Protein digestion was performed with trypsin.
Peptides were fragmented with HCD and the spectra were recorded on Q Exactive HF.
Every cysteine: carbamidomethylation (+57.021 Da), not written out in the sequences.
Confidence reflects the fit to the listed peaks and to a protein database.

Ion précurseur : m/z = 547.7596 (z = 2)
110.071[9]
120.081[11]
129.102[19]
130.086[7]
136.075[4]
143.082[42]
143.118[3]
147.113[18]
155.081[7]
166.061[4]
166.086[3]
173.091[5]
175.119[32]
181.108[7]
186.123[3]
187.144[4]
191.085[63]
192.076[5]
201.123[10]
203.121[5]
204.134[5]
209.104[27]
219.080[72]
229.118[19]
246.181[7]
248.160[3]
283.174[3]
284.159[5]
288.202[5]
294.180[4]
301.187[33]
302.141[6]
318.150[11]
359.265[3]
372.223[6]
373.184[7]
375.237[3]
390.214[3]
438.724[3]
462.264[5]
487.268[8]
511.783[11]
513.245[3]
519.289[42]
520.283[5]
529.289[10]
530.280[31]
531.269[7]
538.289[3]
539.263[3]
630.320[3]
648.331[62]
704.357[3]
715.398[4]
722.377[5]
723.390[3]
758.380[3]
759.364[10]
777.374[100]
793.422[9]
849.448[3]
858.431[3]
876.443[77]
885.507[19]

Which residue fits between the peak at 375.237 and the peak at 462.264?
gap=87.027; residue=serine (S); residue mass=87.032

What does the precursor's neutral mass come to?
That works out to 1093.505 Da: (m/z − 1.00728) × 2.

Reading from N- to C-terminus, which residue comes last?
R, that is, arginine.

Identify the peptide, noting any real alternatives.
SMVEEGSSLR
Estimated confidence: high
Alternative assignments: none close

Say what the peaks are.
175.12 = y1, 191.09 = a2, 201.12 = internal-SL, 219.08 = b2, 229.12 = internal-VE, 288.20 = y2, 318.15 = b3, 375.24 = y3, 438.72 = y8^2, 462.26 = y4, 519.29 = y5, 630.32 = y6-18, 648.33 = y6, 759.36 = y7-18, 777.37 = y7, 858.43 = y8-18, 876.44 = y8
Probable second peptide in the scan: AHGLETLAPGK [z=2] - 147.11 = y1, 204.13 = y2, 209.10 = b2, 301.19 = y3, 372.22 = y4, 715.40 = y7, 793.42 = b8, 885.51 = y9